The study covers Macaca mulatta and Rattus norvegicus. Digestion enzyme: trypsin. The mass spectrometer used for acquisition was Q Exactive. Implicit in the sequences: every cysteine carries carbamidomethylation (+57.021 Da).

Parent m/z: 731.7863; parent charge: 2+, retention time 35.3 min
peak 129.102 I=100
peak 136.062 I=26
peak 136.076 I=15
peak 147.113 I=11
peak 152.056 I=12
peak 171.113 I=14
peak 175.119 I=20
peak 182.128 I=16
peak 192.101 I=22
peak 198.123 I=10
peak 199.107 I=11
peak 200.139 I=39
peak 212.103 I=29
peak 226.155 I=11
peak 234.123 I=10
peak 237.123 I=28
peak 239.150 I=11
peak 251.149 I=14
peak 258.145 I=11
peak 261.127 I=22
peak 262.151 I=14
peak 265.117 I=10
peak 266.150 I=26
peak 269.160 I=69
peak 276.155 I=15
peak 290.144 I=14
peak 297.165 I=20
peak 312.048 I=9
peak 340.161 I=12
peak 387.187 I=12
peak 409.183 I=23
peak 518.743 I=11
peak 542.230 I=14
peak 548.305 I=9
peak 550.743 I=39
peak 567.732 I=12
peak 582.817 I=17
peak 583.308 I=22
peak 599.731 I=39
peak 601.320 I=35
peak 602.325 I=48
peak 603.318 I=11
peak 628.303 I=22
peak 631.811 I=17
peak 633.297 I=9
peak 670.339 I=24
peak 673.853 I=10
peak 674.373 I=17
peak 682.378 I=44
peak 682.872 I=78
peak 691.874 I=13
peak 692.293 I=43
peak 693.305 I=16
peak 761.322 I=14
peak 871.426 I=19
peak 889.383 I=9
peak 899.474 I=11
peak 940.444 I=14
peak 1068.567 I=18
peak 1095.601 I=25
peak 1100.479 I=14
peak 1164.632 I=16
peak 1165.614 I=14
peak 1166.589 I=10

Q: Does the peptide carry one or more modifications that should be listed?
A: Reportable modification: yes; phosphorylation on S6 and oxidation on M9.

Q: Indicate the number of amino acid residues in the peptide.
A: Number of residues: 12.

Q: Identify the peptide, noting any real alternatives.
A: YTPNQS(ph)PGM(ox)ESR (confidence 0.98)

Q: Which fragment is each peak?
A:
y1 +R 175.119
y2 +S 262.151
y10^2 599.731
b2 +YT 265.117
y6-64 628.303
y7-98 761.322
y8-98 889.383
y10-98 1100.479
y10-98^2 550.743
y10-64^2 567.732
a2 237.123
imm(Y) 136.076

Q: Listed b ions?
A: b2.

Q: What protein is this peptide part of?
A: G protein-regulated inducer of neurite outgrowth 1 (GPRIN1, H9FPJ5, Macaca mulatta), residues 59 to 70.

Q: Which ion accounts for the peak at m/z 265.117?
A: The peak at m/z 265.117 belongs to b2, i.e. the first 2 residues (YT), charge 1+.

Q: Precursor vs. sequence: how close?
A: Computed m/z 731.7871, giving -1.0 ppm error.